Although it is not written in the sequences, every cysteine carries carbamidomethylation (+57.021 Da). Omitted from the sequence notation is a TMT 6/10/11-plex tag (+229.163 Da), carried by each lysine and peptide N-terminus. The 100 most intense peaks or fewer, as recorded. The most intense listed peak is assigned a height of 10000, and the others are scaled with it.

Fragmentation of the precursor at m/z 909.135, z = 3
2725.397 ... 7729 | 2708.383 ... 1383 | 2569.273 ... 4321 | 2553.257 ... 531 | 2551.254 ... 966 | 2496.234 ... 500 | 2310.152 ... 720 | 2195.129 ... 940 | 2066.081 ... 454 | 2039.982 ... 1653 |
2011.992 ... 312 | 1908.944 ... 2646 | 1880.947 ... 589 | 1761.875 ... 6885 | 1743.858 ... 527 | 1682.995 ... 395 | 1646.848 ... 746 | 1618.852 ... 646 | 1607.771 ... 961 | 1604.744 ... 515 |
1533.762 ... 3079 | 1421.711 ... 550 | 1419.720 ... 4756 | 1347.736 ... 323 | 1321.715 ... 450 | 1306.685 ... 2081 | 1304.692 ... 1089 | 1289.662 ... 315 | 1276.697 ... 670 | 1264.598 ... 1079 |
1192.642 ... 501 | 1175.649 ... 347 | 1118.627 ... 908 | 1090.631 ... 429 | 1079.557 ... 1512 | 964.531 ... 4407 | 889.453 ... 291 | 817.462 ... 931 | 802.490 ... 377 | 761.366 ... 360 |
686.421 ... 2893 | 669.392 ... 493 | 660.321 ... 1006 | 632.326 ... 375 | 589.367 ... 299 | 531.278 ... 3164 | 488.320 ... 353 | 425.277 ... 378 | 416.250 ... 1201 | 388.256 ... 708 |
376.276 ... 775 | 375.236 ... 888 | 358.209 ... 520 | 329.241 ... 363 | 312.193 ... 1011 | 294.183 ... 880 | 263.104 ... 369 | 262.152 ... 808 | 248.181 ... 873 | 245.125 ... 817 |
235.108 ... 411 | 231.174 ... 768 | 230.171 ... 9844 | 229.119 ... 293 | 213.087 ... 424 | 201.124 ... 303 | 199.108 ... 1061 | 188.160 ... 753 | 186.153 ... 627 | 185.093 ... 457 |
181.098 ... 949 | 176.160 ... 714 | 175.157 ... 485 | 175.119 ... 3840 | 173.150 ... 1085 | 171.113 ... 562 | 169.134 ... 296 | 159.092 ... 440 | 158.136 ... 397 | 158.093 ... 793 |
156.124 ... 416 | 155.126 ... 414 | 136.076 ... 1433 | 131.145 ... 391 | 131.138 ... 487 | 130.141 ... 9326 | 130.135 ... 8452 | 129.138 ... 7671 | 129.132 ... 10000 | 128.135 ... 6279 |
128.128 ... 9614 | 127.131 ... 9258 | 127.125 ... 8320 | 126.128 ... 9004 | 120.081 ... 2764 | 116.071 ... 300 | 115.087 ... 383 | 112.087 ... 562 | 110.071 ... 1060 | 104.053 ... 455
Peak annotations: 104.053: imm(M) | 112.087: imm(R-NH3) | 120.081: imm(F) | 126.128: reporter | 127.125: reporter | 127.131: reporter | 128.128: reporter | 128.135: reporter | 129.132: reporter | 129.138: reporter | 130.135: reporter | 130.141: reporter | 131.138: reporter | 131.145: reporter | 158.093: y1-NH3 | 159.092: imm(W) | 171.113: int. PT-CO | 175.119: y1 | 181.098: int. PT-H2O | 199.108: int. PT | 201.124: int. LS | 229.119: int. ID | 230.171: intact tag | 231.174: intact tag iso1 | 235.108: int. DF-CO | 245.125: y2-NH3 | 262.152: y2 | 263.104: int. DF | 294.183: int. PTI-H2O | 312.193: int. PTI | 358.209: y3-NH3 | 375.236: y3 | 388.256: a1 | 416.250: b1 | 425.277: int. PTIL | 488.320: y4 | 531.278: b2 | 589.367: y5 | 632.326: a3 | 660.321: b3 | 669.392: y6-NH3 | 686.421: y6 | 761.366: b4 | 817.462: y7 | 964.531: y8 | 1079.557: y9 | 1090.631: a5 | 1118.627: b5 | 1175.649: b6 | 1192.642: y10 | 1276.697: a7 | 1289.662: y11-NH3 | 1304.692: b7 | 1306.685: y11 | 1419.720: b8 | 1421.711: y12 | 1533.762: b9 | 1607.771: y14 | 1618.852: a10 | 1646.848: b10 | 1743.858: b11-H2O | 1761.875: b11 | 1880.947: a12 | 1908.944: b12 | 2011.992: a13 | 2039.982: b13 | 2066.081: y16 | 2195.129: y17 | 2310.152: y18 | 2725.397: precursor
First choice: WDETKGEDNIDFMPTILSR 99%
Calculated mass: 2724.3835 Da
Explained intensity: 88%
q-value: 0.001
Observed mass: 2724.383 Da
Order taken from the database: none

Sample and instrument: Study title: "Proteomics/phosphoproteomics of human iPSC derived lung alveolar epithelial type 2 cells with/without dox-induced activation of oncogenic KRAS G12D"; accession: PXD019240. Organism(s): Homo sapiens. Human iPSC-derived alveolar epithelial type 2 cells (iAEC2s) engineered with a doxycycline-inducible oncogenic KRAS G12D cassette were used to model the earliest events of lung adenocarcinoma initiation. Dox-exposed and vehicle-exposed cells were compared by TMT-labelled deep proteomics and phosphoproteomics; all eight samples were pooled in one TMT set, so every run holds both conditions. Experimental condition: strain: iPSC line with NKX2-1 GFP and SFTPC tdTomato reporters; material: iPSC-derived alveolar epithelial type 2 cells; genotype: doxycycline-inducible KRAS G12D in AAVS1; extract: whole proteome; tmt mix: doxycycline vs vehicle. Digestion of the proteins employed trypsin. Spectrometer: Q Exactive HF-X. Charge deconvolution was applied to those fragments whose charge was readable.